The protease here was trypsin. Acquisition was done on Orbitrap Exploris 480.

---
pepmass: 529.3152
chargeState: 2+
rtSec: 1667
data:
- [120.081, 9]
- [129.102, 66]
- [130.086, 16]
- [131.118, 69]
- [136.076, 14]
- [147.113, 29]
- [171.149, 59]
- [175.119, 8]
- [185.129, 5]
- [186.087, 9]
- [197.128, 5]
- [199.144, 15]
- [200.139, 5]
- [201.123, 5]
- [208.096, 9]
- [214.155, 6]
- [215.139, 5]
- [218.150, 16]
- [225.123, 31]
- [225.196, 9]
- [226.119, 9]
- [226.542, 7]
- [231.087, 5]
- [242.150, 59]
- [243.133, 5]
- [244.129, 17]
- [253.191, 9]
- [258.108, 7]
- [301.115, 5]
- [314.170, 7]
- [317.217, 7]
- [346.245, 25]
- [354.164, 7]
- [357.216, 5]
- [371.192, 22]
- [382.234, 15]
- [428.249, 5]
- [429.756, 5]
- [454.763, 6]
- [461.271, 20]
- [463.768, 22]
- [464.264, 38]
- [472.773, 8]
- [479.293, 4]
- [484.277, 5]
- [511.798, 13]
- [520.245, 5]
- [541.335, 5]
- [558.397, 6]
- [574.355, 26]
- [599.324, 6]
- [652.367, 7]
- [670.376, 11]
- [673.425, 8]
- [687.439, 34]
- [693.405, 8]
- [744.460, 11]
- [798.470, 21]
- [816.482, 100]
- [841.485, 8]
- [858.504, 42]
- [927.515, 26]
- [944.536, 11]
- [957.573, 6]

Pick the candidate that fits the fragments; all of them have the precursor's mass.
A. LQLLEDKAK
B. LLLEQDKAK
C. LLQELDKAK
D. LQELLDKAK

Option D.

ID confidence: 0.99
Marked peaks:
* 129.102 = y1-H2O
* 130.086 = y1-NH3
* 147.113 = y1
* 200.139 = y2-H2O
* 201.123 = y2-NH3
* 214.155 = a2
* 215.139 = EL-CO internal
* 218.150 = y2
* 225.123 = b2-NH3
* 242.150 = b2
* 243.133 = EL internal
* 244.129 = DK internal
* 258.108 = QE internal
* 346.245 = y3
* 354.164 = b3-NH3
* 371.192 = b3
* 428.249 = LDKA internal
* 461.271 = y4
* 463.768 = y8-H2O(2+)
* 464.264 = y8-NH3(2+)
* 472.773 = y8(2+)
* 484.277 = b4
* 574.355 = y5
* 687.439 = y6
* 798.470 = y7-H2O
* 816.482 = y7
* 927.515 = y8-NH3
* 944.536 = y8